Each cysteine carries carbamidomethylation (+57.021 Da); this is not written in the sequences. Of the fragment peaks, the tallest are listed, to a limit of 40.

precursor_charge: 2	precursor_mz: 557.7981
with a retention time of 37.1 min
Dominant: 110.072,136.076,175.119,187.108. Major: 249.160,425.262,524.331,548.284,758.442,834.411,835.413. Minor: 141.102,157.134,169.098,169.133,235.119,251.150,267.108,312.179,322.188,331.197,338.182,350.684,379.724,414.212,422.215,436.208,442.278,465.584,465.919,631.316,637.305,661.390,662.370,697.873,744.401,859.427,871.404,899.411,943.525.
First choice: AAIDLSSGQPR - fairly confident
Formula: C46H79N15O17 | Calculated monoisotopic mass: 1113.5778 Da | Precursor mass error: +3.4 ppm | Intensity explained: 11% | Bonds covered: 4 of 10 | Order not fixed by the main ion series: A1-I3, S6-P10
Assigned peaks: 175.119 = y1 | 631.316 = y6 | 744.401 = y7 | 859.427 = y8

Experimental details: The digesting enzyme was trypsin. Fragmentation by HCD; spectra measured on Q Exactive HF.